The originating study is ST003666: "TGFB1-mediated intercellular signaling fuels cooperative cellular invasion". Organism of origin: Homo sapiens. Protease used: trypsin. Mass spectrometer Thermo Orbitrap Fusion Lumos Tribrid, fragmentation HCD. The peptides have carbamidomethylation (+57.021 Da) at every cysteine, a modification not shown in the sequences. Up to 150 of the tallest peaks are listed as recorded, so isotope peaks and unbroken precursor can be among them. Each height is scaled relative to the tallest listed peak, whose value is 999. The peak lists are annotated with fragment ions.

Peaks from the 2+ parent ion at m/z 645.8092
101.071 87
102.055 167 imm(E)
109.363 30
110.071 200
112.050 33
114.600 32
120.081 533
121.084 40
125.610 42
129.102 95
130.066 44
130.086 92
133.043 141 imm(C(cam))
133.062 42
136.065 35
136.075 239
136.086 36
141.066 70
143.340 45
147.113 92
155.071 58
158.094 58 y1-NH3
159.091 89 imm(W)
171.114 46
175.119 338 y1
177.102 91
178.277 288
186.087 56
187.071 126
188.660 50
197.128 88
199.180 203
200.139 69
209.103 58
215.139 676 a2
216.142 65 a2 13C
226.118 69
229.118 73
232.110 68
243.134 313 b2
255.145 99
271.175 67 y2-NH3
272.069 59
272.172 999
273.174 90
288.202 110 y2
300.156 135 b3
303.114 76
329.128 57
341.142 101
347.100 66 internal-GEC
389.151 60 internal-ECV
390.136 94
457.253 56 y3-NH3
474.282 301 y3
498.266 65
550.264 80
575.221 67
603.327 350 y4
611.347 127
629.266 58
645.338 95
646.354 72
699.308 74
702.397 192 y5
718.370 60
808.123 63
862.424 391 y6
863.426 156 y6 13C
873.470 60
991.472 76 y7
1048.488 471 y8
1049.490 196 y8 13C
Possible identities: {"LEGECVEWLR": 0.99}
Molecular formula: C56H87N15O18S
Theoretical neutral mass: 1289.6074 Da
Matched intensity: 45%
Bonds covered: 8 of 9
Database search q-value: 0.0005
Order not fixed by the main ion series: L1-E2